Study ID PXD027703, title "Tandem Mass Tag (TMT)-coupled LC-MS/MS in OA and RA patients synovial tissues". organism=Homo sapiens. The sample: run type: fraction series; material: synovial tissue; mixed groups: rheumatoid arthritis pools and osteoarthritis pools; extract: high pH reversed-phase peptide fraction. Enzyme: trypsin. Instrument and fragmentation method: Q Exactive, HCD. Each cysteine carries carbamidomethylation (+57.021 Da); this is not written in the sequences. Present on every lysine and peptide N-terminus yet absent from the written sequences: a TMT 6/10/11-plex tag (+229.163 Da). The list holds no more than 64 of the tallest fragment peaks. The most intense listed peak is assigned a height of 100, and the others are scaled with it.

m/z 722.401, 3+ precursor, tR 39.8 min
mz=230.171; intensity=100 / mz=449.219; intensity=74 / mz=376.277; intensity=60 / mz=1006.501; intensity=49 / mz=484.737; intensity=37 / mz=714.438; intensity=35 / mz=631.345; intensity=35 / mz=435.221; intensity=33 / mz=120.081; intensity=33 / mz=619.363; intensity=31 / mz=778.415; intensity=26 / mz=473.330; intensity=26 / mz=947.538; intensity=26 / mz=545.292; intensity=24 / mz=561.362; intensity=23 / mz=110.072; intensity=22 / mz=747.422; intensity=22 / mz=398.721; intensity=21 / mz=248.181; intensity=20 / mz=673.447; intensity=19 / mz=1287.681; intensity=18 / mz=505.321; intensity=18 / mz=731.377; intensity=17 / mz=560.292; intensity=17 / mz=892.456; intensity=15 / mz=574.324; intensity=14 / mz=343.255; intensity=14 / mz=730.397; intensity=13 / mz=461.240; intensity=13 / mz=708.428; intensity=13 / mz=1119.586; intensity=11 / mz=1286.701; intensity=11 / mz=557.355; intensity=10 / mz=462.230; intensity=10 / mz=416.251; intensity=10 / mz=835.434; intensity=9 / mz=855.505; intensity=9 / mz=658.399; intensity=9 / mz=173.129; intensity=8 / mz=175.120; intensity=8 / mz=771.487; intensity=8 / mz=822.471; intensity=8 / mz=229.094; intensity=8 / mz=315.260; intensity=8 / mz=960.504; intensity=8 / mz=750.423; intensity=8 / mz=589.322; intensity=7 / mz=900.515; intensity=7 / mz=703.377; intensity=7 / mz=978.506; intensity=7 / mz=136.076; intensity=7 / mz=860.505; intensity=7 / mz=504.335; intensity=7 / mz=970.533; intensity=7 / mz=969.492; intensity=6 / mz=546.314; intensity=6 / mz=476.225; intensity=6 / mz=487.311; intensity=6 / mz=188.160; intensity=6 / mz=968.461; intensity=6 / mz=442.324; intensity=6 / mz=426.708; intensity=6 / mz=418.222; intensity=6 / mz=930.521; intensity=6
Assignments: y1 +K at 376.277; y2 +E at 505.321; y3 +N at 619.363; y4 +Q at 747.422; y5 +I at 860.505; y6 +S at 947.538; b2 +AC at 461.240; b3 +I at 574.324; b4 +G at 631.345; b5 +F at 778.415; b6 +G at 835.434; b7 +G at 892.456; b8 +N at 1006.501; b9 +L at 1119.586; y2-H2O at 487.311; y4-NH3 at 730.397; b11-H2O at 1287.681; a5 at 750.423; a8 at 978.506; GGN internal at 229.094; F immonium at 120.081; cleaved tag at 230.171
Plausible peptides: {"ACIGFGGNLVSIQNEK": "99%"}
Monoisotopic mass: 2164.1716 Da
Share of listed intensity explained: 47%
Protein's organism: Homo sapiens